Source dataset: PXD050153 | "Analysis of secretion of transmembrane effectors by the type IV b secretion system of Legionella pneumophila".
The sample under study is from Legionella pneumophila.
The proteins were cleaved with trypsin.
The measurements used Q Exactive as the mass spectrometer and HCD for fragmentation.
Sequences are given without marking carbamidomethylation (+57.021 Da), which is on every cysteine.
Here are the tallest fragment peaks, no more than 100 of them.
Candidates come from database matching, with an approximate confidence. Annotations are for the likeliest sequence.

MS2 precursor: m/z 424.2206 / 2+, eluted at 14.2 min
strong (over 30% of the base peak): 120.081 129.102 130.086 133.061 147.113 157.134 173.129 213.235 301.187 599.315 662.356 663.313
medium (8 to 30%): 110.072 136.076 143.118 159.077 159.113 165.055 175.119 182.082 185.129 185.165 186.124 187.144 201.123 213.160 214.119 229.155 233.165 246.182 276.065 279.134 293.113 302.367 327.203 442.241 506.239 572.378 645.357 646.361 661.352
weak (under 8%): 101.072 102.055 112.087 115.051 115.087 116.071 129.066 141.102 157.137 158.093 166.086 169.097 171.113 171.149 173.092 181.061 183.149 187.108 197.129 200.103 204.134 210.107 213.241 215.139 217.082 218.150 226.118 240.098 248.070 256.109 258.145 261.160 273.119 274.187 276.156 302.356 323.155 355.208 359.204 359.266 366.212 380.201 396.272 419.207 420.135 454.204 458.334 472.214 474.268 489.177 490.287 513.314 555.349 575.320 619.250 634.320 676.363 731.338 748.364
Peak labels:
m/z 147.113: y1
m/z 246.182: y2
m/z 359.266: y3
m/z 458.334: y4
m/z 572.378: y5
m/z 276.065: b2
m/z 489.177: b4
m/z 129.102: y1-H2O
m/z 130.086: y1-NH3
m/z 229.155: y2-NH3
m/z 555.349: y5-NH3
m/z 248.070: a2
Peptide: DCNVIVK - 99%
PTMs: only the fixed ones | Calculated monoisotopic mass: 846.4269 Da | Error: -0.3 ppm | Share of listed intensity explained: 20% | Bond coverage: 5 of 6 | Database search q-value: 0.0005 | Neutral mass: 846.427 Da | Specificity: one end was not made by the enzyme